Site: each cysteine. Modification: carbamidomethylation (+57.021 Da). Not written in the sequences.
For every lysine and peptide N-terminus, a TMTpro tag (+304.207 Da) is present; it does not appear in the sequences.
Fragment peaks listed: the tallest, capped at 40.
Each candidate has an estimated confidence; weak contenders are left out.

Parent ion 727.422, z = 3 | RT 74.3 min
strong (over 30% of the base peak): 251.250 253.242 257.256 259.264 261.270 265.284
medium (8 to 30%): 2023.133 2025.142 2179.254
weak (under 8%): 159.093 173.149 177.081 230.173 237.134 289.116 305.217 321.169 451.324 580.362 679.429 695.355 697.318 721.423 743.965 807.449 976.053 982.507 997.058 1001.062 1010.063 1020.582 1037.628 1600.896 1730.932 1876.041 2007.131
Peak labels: 451.324 y1 +K, 580.362 y2 +E, 679.429 y3 +V, 695.355 b4, 982.507 b7 +SSL, 1600.896 b10 +SKV, 721.423 precursor-H2O+++, 305.217 cleaved tag
Candidates, best first:
1. STSDSSLSKVEK: fairly confident, 90%
Modified residues: only the fixed ones
Formula: C75[13C]21H165N17[15N]6O32
Calculated monoisotopic mass: 2179.2518 Da
Matched intensity: 3%
Bond coverage: 5 of 11
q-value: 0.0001
From protein: Swi5-dependent recombination DNA repair protein 1 homolog (LOC100755061, A0A8C2M753)
Species: Cricetulus griseus
Order not shown by the fragments: S1-D4, S5-L7, S8-K9

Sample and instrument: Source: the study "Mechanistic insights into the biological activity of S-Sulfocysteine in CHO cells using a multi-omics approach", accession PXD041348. The sample was prepared from Cricetulus griseus. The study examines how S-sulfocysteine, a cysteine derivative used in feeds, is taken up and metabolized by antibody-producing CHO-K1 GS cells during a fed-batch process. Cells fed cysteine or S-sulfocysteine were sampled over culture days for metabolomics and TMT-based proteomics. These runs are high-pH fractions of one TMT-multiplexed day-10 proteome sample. Experimental condition: run type: fraction series; strain: CHO-K1 GS; material: cells; extract: tryptic peptides, high pH reversed-phase fraction; fraction: fraction 3. Cleavage enzyme: trypsin. Spectra from timsTOF Pro.